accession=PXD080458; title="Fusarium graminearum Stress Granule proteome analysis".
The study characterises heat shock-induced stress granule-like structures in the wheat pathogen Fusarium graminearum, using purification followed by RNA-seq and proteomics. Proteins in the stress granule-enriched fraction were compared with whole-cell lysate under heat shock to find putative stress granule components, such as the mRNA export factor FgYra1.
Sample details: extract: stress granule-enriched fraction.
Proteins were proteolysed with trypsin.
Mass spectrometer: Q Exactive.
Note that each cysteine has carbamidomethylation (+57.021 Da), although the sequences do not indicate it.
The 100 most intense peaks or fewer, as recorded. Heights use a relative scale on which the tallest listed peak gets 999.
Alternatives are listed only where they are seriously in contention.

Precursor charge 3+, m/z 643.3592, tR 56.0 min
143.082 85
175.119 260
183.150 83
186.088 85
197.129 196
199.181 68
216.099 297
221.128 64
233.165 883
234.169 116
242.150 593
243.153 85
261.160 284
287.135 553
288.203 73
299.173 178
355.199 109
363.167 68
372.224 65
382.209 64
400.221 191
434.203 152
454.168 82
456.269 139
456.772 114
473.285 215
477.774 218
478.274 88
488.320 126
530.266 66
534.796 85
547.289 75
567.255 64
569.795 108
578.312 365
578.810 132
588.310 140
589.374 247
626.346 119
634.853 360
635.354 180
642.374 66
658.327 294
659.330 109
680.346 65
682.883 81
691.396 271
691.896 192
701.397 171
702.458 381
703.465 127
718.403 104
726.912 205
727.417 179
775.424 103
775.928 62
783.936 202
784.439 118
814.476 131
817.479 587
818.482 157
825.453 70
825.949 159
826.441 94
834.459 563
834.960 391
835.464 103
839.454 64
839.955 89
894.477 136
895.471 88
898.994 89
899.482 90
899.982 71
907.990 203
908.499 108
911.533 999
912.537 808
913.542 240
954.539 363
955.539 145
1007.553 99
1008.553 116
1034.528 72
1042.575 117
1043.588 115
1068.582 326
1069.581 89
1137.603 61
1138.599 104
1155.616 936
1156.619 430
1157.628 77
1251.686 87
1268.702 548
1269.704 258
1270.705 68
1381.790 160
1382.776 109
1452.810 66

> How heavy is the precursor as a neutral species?
Applying (m/z − 1.00728) × 3 yields 1927.056 Da.

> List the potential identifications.
IFTNALLSNHDITSIIR (99%)

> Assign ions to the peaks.
175.12 (y1), 186.09 (internal NA), 216.10 (internal TN), 233.17 (a2), 234.17 (a2 isotope), 261.16 (b2), 287.14 (internal TNA), 288.20 (y2), 299.17 (internal NAL), 363.17 (internal FTN), 400.22 (internal TNAL), 434.20 (internal FTNA), 454.17 (internal SNHD), 477.77 (y8++), 478.27 (y8++ isotope), 488.32 (y4), 530.27 (b5-NH3), 534.80 (y9++), 547.29 (b5), 569.80 (y10-NH3++), 578.31 (y10++), 578.81 (y10++ isotope), 589.37 (y5), 626.35 (y11-NH3++), 634.85 (y11++), 635.35 (y11++ isotope), 682.88 (y12-NH3++), 691.40 (y12++), 691.90 (y12++ isotope), 702.46 (y6), 703.47 (y6 isotope), 718.40 (y13-NH3++), 726.91 (y13++), 727.42 (y13++ isotope), 775.42 (y14-NH3++), 775.93 (y14-NH3++ isotope), 783.94 (y14++), 784.44 (y14++ isotope), 817.48 (y7), 818.48 (y7 isotope), 825.45 (y15-H2O++), 825.95 (y15-NH3++), 834.46 (y15++), 834.96 (y15++ isotope), 835.46 (y15++ 2nd isotope), 898.99 (y16-H2O++), 899.48 (y16-NH3++), 899.98 (y16-NH3++ isotope), 907.99 (y16++), 908.50 (y16++ isotope), 954.54 (y8), 955.54 (y8 isotope), 1068.58 (y9), 1069.58 (y9 isotope), 1137.60 (y10-H2O), 1155.62 (y10), 1156.62 (y10 isotope), 1157.63 (y10 2nd isotope), 1268.70 (y11), 1269.70 (y11 isotope), 1270.71 (y11 2nd isotope), 1381.79 (y12), 1452.81 (y13)
Further peaks fit a co-eluting peptide: AAVMPLLDLGQR, charge 2, m/z 642.36; its peaks: 143.08 (b2), 242.15 (b3), 473.29 (y4), 588.31 (y5), 701.40 (y6), 814.48 (y7), 911.53 (y8), 1042.58 (y9)